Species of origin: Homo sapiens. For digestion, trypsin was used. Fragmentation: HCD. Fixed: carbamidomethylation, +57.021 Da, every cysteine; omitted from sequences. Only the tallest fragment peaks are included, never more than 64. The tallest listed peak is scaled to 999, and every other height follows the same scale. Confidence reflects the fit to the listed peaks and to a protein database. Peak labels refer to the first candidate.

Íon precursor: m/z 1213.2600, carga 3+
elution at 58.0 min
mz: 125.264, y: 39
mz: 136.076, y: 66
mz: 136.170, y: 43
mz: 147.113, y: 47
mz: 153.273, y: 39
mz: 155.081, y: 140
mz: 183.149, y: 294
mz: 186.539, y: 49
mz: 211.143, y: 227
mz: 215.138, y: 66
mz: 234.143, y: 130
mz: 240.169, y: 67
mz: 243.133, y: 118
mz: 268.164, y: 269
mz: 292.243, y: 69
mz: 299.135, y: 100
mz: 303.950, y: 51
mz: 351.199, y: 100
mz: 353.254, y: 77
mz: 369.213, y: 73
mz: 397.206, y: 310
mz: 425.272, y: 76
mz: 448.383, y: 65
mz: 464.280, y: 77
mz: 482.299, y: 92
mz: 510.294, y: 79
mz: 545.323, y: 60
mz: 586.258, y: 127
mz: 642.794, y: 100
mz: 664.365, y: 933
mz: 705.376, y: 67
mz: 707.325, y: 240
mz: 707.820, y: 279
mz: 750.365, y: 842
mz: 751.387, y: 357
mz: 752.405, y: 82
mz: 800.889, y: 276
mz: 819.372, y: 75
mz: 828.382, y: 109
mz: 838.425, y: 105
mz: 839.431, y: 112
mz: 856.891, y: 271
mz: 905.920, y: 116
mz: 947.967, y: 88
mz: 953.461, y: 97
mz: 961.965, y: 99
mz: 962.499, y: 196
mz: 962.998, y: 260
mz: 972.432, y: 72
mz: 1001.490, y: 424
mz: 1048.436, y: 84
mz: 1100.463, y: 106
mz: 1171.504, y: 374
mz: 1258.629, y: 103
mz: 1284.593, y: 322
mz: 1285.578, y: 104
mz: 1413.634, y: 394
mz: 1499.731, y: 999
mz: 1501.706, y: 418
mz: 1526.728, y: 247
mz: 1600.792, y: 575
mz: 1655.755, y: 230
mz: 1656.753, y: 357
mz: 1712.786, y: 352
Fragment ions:
mz,ion
147.11,y1+
234.14,y2+
397.21,y3+
510.29,y4+
664.37,y6+
751.39,y7+
838.43,y8+
1001.49,y9+
1258.63,y12+
1499.73,y15+
750.37,y15++
1600.79,y16+
800.89,y16++
962.50,y19++
155.08,int(GP)
183.15,int(PL-CO)
211.14,int(PL)
215.14,int(IT)
243.13,int(LE)
268.16,int(GPL)
299.14,int(PGSG)
369.21,int(ITPG)
425.27,int(PLIT)
136.08,immonium Y
839.43,y8+ M+1
963.00,y19++ M+1
Best hit: [+42.0106]-KLDDQSEDEALELEGPLITPGSGSIYSSPGLYSK (probable, 90%)
Modifications: acetylation on the N-terminus
Monoisotopic mass: 3636.7570 Da
Precursor mass error: +0.3 ppm
Intensity explained: 56%
From protein: Fermitin family homolog 2 (FERMT2, Q96AC1)
Protein positions: 154-187
Neutral mass: 3636.758 Da
Order taken from the database: K1-G15, P16-I18, P20-S22, G23-I25, P29-G30